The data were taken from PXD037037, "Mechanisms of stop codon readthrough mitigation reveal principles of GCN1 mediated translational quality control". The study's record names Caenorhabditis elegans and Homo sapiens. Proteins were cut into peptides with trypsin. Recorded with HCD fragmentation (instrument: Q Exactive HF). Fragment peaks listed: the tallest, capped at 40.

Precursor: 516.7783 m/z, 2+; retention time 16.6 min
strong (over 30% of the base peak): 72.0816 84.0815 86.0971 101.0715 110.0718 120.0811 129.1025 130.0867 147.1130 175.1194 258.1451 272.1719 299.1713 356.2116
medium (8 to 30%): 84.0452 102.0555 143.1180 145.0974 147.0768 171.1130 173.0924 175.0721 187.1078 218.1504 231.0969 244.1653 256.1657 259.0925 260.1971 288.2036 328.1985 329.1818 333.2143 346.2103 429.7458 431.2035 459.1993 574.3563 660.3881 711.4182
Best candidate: SSFHIQK(cm)K (75%); or something else (25%)
Labelled peaks:
- Q-NH3 immonium, 84.05
- K-NH3 immonium, 84.08
- L/I immonium, 86.10
- Q immonium, 101.07
- H immonium, 110.07
- F immonium, 120.08
- y1-H2O, 129.10
- y1-NH3, 130.09
- a2, 147.08
- y1, 147.11
- b2, 175.07
- y2, 333.21
- y5++, 356.21
- y6++, 429.75
- a4, 431.20
- b4, 459.20
- y4, 574.36
- y5, 711.42